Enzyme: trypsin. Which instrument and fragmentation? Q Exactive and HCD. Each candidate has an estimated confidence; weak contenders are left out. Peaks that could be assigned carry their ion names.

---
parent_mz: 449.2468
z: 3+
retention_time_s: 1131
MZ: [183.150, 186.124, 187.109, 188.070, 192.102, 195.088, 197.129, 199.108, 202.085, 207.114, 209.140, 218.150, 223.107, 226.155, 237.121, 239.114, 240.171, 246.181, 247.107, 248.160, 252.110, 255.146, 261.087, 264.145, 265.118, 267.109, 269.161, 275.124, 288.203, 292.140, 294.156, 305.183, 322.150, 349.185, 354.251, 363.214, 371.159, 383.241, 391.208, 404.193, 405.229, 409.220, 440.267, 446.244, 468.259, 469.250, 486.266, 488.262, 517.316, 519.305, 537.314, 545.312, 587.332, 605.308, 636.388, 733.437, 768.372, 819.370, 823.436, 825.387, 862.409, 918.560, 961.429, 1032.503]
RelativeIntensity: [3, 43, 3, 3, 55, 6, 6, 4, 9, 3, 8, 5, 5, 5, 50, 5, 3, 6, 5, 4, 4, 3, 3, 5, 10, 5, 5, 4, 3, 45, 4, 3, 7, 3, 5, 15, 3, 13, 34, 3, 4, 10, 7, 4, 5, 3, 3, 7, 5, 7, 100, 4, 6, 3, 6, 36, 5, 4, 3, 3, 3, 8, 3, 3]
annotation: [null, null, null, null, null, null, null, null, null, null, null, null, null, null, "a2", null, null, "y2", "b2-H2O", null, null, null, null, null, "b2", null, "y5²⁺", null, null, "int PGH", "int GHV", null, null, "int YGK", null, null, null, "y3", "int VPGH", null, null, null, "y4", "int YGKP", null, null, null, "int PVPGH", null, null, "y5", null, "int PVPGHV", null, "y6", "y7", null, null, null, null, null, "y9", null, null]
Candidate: YTYGKPVPGHVK (confidence 99%)
Modifications: none
Matched intensity: 54%
Bonds covered: 8 of 11
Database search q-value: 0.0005
Measured neutral mass: 1344.719 Da